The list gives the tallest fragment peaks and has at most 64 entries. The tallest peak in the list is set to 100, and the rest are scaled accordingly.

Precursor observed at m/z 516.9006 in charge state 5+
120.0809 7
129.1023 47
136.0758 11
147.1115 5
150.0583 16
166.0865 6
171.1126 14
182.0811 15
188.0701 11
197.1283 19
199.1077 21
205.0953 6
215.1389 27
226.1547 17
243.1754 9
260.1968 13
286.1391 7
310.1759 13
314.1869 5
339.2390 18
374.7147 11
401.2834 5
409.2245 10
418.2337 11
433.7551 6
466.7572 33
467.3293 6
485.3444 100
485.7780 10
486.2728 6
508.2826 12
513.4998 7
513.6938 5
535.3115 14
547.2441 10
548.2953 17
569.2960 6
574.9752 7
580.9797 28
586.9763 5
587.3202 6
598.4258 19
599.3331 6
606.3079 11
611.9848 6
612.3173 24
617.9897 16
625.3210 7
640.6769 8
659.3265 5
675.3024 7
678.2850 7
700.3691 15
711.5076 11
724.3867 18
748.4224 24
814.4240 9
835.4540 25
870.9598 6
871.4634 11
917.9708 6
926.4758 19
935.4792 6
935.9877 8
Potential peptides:
- EITEQRKIDQKAVDSQILPKIK: 90%
Chemical formula: C113H198N32O36
Monoisotopic mass: 2579.4647 Da
Share of listed intensity explained: 40%
Source protein: Large ribosomal subunit protein eL6 (RPL6, Q02878)
Taxon: Homo sapiens
Measured neutral mass: 2579.467 Da
Termini: one end was not made by the enzyme
Identified fragments:
147.1115 y1
260.1968 y2
485.3444 y4
243.1754 y4^2
598.4258 y5
711.5076 y6
871.4634 b15^2
935.4792 b16^2
129.1023 y1-H2O
467.3293 y4-H2O
548.2953 b9-H2O^2
612.3173 b10-H2O^2
926.4758 b16-H2O^2
215.1389 a2
513.4998 parent-NH3^5
286.1391 int AVD
339.2390 int LPK
935.9877 b16^2+i

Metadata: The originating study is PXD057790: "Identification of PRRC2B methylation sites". Sample organism: Homo sapiens. Conditions of this sample: strain: HEK 293T; extract: chymotrypsin digest. enzyme=chymotrypsin. Instrument: Q Exactive, HCD.